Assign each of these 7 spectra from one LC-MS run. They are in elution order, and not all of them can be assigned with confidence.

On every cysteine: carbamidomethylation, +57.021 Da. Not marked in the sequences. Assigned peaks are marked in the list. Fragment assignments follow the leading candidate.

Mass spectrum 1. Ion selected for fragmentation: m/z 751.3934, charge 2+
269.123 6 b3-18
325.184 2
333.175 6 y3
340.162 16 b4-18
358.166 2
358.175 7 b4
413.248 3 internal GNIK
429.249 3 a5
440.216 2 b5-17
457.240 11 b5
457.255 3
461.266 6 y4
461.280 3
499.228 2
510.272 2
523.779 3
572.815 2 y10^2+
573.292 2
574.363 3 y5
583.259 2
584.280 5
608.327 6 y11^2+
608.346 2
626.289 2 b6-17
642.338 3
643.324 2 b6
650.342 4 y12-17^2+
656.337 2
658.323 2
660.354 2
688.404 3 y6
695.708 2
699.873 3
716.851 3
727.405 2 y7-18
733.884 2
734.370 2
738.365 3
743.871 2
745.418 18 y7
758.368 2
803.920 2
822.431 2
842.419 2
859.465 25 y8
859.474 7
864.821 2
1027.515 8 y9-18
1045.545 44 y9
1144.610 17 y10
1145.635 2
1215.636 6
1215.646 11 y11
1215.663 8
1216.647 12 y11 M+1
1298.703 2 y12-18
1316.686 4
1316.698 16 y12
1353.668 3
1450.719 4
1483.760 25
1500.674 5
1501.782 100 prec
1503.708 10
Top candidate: NATAVWNGNIKEGK (almost certain, 99%)
Mods: none
Precursor error: +2.5 ppm

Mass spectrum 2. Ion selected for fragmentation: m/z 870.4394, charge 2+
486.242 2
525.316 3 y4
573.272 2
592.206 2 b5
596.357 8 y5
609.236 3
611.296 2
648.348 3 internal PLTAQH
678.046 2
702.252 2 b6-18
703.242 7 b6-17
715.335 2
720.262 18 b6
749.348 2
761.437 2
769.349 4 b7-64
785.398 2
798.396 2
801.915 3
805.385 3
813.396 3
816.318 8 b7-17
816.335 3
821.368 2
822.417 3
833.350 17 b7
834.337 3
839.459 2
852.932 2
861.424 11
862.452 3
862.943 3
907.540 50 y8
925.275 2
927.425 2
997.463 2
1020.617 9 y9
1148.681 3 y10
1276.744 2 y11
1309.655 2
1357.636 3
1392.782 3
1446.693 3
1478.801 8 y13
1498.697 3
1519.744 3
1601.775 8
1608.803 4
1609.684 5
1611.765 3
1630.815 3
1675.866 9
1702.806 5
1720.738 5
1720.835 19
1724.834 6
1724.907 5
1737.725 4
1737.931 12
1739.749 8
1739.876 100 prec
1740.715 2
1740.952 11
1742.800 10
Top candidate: M[Oxidation]NSDQQIPLTAQHLK (almost certain, 99%)
Mods: oxidation on M1
Precursor error: -1.7 ppm

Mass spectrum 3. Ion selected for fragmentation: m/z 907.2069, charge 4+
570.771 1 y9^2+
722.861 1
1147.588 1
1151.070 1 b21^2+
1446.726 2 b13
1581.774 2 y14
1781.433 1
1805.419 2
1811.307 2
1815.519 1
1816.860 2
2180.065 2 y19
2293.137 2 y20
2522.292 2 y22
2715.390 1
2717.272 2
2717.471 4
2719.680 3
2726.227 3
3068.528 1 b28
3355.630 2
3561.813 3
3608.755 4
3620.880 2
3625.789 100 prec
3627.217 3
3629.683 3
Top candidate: SIAANM[Oxidation]KENETKINEELIGAQGKPQEIDGYYR (about even, 60%)

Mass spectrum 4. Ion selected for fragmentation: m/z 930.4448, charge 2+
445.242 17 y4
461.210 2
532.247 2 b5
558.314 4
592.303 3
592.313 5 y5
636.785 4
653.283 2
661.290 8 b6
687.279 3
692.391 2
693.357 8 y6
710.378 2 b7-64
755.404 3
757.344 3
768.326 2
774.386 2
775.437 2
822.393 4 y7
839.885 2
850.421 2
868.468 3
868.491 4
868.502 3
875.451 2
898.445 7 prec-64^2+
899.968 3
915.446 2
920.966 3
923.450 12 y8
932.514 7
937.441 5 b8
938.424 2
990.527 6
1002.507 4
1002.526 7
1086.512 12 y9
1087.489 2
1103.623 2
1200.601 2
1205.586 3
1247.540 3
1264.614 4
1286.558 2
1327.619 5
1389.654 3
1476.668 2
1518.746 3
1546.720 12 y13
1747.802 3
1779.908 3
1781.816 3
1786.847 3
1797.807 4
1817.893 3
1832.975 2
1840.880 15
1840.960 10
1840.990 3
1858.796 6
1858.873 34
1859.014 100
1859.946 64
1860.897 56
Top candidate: ALEAM[Oxidation]ELYTETFPNSK (almost certain, 99%)
Mods: oxidation on M5
Precursor error: +4.9 ppm

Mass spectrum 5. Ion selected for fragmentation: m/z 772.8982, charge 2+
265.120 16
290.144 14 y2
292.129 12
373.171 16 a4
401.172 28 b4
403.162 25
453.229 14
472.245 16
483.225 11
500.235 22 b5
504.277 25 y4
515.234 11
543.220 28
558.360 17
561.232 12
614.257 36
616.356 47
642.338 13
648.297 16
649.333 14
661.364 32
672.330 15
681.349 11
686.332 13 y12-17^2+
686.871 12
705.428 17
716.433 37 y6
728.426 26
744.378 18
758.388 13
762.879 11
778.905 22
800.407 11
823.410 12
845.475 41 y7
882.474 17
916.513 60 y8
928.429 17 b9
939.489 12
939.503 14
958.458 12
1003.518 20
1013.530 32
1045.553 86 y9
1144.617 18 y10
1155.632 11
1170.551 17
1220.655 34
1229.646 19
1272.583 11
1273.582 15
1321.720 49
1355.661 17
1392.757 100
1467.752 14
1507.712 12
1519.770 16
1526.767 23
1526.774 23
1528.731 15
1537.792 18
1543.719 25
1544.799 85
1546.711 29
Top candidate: VGDEVEAEVLTLDR (almost certain, 99%)
Mods: none
Precursor error: +5.7 ppm
Probably co-isolated: EYQGTALYATGNTDKFLANLK, charge 3, m/z 773.40; its peaks: y5 = 558.360 | y6 = 705.428 | y12 = 1321.720 | y13 = 1392.757

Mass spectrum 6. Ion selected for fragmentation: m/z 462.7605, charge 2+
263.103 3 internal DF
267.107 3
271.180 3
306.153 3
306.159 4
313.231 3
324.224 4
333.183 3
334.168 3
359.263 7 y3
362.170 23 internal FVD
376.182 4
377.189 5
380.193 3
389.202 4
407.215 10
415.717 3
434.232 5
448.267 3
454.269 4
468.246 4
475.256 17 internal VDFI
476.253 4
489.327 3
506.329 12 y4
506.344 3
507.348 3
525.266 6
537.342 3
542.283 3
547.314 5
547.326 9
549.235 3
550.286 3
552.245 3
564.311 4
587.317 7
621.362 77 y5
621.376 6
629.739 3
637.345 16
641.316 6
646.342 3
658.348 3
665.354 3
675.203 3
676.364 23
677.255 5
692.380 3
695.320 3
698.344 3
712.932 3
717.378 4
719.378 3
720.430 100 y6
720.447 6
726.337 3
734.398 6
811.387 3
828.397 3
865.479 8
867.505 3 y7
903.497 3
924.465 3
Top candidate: GFVDFIVK (highly likely, 90%)
Mods: none
Precursor error: -5.6 ppm

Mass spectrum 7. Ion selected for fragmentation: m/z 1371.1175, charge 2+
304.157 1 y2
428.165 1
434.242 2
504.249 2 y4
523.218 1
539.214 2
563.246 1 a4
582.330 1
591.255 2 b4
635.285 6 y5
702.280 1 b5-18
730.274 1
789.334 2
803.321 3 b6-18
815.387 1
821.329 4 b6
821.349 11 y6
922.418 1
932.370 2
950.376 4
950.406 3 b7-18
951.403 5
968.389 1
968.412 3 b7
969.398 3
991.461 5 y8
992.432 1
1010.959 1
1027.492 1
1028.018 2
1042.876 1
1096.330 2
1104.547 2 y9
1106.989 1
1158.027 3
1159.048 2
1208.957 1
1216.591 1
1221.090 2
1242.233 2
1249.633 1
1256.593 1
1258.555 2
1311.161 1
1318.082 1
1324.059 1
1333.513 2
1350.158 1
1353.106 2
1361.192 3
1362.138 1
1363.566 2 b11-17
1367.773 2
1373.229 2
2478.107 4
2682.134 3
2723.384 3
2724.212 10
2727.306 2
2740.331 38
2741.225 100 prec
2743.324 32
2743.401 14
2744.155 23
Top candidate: TYYYETFPSNNEQLGLWMEAER (highly likely, 90%)
Mods: none
Precursor error: +3.3 ppm

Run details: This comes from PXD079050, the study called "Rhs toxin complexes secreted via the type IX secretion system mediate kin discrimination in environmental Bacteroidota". Organism(s): Chryseobacterium nematophagum. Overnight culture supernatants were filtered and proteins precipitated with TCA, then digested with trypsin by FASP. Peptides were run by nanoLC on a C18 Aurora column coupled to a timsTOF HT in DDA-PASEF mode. Recorded for this sample: material: culture supernatant (secreted proteins); time: overnight culture; extract: TCA precipitation. Protein digestion was performed with trypsin. Data were collected on timsTOF HT.